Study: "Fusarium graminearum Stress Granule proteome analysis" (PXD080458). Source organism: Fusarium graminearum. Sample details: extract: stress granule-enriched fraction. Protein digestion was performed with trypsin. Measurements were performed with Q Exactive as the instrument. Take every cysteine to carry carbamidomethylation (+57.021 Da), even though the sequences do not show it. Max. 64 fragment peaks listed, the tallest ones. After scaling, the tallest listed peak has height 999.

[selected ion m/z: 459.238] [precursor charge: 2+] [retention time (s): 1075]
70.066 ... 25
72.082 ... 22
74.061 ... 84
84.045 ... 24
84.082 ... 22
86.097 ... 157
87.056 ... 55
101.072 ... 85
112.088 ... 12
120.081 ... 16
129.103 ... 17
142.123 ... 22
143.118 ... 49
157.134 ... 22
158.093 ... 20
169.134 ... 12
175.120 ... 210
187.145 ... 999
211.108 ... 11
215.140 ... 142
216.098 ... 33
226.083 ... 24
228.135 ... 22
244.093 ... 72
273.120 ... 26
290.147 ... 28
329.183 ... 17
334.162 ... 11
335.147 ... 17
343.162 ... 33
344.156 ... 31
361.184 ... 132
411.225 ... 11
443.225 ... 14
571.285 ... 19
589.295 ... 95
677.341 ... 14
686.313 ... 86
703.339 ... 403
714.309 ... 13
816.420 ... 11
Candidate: TLNEVADR
Certainty: firm
Mods: none | Cleavages seen: 6 of 7 | Measured neutral mass: 916.461 Da
Marked peaks: a2 at 187.145, y6 at 703.339, y1 at 175.120, immonium L/I at 86.097, b2 at 215.140, y3 at 361.184, y5 at 589.295, y6-NH3 at 686.313, a1 at 74.061, NE internal at 244.093, immonium N at 87.056, NEV internal at 343.162, NE-CO internal at 216.098, y3-NH3 at 344.156, y2 at 290.147, y2-NH3 at 273.120, immonium E-H2O at 84.045, NE-H2O internal at 226.083, immonium V at 72.082, LN internal at 228.135, y1-NH3 at 158.093, y5-H2O at 571.285, b3 at 329.183, y4-NH3 at 443.225, immonium R-NH3 at 112.088, y7 at 816.420